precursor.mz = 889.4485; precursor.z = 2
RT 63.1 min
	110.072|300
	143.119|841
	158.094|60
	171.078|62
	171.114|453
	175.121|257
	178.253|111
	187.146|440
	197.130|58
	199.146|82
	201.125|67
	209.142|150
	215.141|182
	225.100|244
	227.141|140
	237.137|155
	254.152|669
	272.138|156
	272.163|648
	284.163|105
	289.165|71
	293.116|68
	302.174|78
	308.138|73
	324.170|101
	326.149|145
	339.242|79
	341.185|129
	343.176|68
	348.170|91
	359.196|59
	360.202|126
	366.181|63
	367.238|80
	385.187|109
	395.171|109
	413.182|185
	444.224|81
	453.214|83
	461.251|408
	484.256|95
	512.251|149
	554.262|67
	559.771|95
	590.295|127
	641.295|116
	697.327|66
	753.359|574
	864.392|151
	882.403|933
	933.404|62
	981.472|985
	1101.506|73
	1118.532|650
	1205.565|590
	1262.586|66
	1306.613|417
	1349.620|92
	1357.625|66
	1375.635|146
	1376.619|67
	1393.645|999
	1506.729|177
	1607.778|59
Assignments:
y12 1393.645
y8 981.472
y7 882.403
a2 143.119
b3-H2O 254.152
y9 1118.532
b3 272.163
y10 1205.565
y6 753.359
b2 171.114
int. IT-CO 187.146
y11 1306.613
y4 461.251
immonium H 110.072
y1 175.121
int. SH 225.100
int. STSH 413.182
int. IT 215.141
y13 1506.729
y2-NH3 272.138
int. HV 237.137
y7-H2O 864.392
int. HV-CO 209.142
y12-H2O 1375.635
int. TSH 326.149
y5 590.295
y3 360.202
int. TIS-H2O 284.163
int. SHV 324.170
y9++ 559.771
int. HVE-H2O 348.170
int. SHVE 453.214
y4-NH3 444.224
b4-H2O 367.238
int. TIS 302.174
int. TSH-H2O 308.138
y9-NH3 1101.506
y2 289.165
y3-NH3 343.176
int. EY 293.116
int. IS 201.125
y12-NH3 1376.619
y12++ 697.327
int. HVE 366.181
y1-NH3 158.094
y14 1607.778
int. IT-H2O 197.130
Best match: GITISTSHVEYETANR (prob. 0.99)
Monoisotopic mass: 1776.8642 Da; Error: +10.2 ppm; Bonds covered: 14 of 15; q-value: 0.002; Protein: Elongation factor Tu (tuf, B8G1W4); Location: 60-75; Organism: Desulfitobacterium hafniense; Precursor neutral mass: 1776.882 Da; Order not shown by the fragments: G1-I2

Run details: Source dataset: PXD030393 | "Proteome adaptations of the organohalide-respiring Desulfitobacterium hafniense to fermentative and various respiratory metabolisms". The origin of the sample is Desulfitobacterium hafniense DCB-2. Sample conditions: strain: DCB-2; material: cells; extract: OFF-Gel peptide fraction; fraction: 05. Proteins were subjected to digestion with trypsin. Spectra from Orbitrap Fusion Lumos, fragmentation method HCD.